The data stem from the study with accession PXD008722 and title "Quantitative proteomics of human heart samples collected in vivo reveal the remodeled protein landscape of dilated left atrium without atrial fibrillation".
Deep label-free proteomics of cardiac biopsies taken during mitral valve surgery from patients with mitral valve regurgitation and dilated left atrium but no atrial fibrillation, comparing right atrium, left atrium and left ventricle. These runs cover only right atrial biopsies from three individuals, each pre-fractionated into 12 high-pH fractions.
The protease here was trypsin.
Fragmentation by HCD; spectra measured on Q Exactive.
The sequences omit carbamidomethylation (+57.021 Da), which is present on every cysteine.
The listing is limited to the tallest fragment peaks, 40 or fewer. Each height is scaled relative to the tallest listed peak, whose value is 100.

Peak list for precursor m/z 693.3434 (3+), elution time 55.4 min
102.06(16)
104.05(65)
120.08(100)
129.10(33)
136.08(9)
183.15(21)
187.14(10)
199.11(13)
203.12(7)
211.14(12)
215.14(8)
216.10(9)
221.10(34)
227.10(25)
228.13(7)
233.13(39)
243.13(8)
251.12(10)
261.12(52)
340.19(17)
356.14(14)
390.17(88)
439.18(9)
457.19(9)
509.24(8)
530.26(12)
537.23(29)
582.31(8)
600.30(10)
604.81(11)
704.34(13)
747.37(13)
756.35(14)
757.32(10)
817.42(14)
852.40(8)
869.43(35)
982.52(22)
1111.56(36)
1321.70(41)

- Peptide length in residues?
  Its length is 18 residues.

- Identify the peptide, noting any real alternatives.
  TNGKEPELLEPIPYEFMA
Probability: 0.99

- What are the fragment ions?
  * 221.10 = y2
* 757.32 = y6
* 216.10 = b2
* 530.26 = b5
* 756.35 = b7
* 869.43 = b8
* 982.52 = b9
* 1111.56 = b10
* 604.81 = b11^2
* 1321.70 = b12
* 852.40 = b8-NH3
* 183.15 = internal PI-CO
* 199.11 = internal EP-CO
* 211.14 = internal PI
* 215.14 = internal EL-CO
* 227.10 = internal EP
* 233.13 = internal PY-CO
* 243.13 = internal EL
* 261.12 = internal PY
* 340.19 = internal PEL
* 356.14 = internal EPE
* 390.17 = internal PYE
* 537.23 = internal PYEF
* 582.31 = internal PELLE
* 600.30 = internal PIPYE
* 747.37 = internal PIPYEF
* 102.06 = imm. E
* 104.05 = imm. M
* 120.08 = imm. F
* 136.08 = imm. Y

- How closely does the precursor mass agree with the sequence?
  Against the calculated m/z of 693.3432, the error is +0.3 ppm.

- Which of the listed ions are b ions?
  b2, b5, b7, b8, b9, b10, b11 and b12.

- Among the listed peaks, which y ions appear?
  y2 and y6.